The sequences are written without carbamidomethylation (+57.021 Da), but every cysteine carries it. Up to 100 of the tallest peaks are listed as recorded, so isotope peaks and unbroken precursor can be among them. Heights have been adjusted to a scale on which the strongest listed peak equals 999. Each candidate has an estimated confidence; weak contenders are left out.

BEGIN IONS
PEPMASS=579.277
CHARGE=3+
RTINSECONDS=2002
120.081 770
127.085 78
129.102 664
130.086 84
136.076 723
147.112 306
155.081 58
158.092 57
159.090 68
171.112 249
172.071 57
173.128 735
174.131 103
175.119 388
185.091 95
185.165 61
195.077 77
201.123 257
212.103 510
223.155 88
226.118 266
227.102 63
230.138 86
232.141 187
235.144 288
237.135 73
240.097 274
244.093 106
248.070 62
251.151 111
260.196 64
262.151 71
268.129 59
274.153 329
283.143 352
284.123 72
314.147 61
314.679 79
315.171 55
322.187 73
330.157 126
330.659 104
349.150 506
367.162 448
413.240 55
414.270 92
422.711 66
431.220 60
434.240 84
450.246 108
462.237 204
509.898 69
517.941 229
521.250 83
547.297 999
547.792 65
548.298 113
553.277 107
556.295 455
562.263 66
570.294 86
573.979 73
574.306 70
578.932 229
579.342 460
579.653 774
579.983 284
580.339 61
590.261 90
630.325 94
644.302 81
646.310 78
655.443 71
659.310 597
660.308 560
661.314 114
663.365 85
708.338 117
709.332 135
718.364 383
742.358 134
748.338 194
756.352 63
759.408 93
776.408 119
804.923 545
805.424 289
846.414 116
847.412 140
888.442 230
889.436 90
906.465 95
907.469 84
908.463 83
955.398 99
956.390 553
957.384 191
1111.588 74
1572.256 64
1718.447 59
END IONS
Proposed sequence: VYVHQDFEGNPQFR 99%
Mods: none
Calculated monoisotopic mass: 1734.8114 Da
Cleavages seen: 7 of 13
Protein's organism: Toxoplasma gondii
Neutral mass: 1734.809 Da
Annotation:
175.119 y1
322.187 y2
450.246 y3
547.297 y4
274.153 y4 2+
718.364 y6
847.412 y7
742.358 b6
158.092 y1-NH3
235.144 a2
120.081 immonium F
136.076 immonium Y
548.298 y4 isotope

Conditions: Source organism: Toxoplasma gondii GT1. The proteins had been digested by trypsin. Data were collected on Q Exactive Plus.